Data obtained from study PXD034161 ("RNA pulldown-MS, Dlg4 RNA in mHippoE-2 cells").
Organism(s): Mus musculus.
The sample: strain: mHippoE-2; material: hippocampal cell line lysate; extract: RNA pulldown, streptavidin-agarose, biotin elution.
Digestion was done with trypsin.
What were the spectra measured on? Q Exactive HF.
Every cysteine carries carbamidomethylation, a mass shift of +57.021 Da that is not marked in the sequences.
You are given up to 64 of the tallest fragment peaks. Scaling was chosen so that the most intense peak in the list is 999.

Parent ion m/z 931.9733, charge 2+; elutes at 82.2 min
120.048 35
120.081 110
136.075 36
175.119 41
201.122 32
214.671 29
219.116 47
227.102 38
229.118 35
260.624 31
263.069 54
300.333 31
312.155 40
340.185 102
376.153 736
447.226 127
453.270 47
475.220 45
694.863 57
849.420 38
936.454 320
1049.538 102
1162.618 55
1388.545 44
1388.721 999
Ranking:
1) IDM[+15.9949]VPELLSSNLCSLR, 99%
Modified residues: oxidation on M3
Calculated mass: 1861.9278 Da
Intensity explained: 89%
Cleavages seen: 8 of 15
Protein: Exosome complex exonuclease RRP44 (Dis3, Q9CSH3)
Protein positions: 537-552
Taxon: Mus musculus
Ion assignments: 175.12 y1; 201.12 a2; 227.10 internal PE; 229.12 b2; 263.07 internal DM[+15.9949]; 312.16 b3-CH4SO; 340.19 internal PEL; 376.15 b3; 447.23 a4; 453.27 internal PELL; 475.22 b4; 694.86 y12²⁺; 849.42 y7; 936.45 y8; 1049.54 y9; 1162.62 y10; 1388.72 y12